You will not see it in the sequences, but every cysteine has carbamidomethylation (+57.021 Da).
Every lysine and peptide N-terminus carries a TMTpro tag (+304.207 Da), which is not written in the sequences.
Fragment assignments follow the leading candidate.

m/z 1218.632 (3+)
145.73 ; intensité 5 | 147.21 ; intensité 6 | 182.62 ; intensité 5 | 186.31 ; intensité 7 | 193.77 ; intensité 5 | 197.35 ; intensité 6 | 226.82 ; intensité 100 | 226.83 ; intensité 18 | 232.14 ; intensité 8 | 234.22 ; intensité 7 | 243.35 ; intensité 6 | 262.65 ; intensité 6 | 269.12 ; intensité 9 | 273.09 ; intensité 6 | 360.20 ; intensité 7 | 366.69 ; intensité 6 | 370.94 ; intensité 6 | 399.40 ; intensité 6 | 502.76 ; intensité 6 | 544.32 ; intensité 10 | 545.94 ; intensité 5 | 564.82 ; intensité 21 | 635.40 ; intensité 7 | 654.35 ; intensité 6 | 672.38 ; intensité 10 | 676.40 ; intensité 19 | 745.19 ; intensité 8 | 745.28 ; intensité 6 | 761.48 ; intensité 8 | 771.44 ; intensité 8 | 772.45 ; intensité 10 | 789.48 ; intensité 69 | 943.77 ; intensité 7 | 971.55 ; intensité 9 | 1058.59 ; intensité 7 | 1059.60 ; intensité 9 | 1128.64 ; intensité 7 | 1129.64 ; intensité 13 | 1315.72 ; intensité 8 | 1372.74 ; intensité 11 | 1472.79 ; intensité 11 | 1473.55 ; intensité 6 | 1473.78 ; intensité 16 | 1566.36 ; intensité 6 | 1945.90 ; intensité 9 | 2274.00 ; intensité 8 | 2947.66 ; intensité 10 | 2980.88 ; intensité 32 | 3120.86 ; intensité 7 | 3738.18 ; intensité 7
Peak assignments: 232.14 is y2 +GR, 360.20 is y3 +Q, 544.32 is y5 +AL, 672.38 is y6 +Q, 771.44 is y7 +V, 971.55 is y9 +TV, 1058.59 is y10 +S, 1129.64 is y11 +A, 1472.79 is y15, 676.40 is b4, 789.48 is b5 +I, 1128.64 is b9, 772.45 is b5-NH3, 761.48 is a5, 269.12 is int(PGN), 1059.60 is y10+i
Top candidate: VTGNIPGNAAGFYGSLSGDVTGGQASTVVQALQGR
Probability: 90%
Alternative assignments: none
Modifications: only the fixed ones
Molecular formula: C151[13C]7H254N44[15N]2O53
Share of listed intensity explained: 36%
From protein: Cell wall surface anchor family protein (Bd2872, Q6MJA9)
Protein's organism: Bdellovibrio bacteriovorus
Neutral mass: 3652.874 Da

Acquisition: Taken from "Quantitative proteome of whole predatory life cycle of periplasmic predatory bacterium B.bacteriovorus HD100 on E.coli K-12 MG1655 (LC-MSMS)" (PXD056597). The sample was taken from Bdellovibrio bacteriovorus HD100. The sample: strain: HD100 and K-12 MG1655; material: cell pellet; genotype: wild type; medium: Ca/HEPES buffer. The peptides result from digestion with trypsin. The mass spectrometer was Orbitrap Fusion Lumos.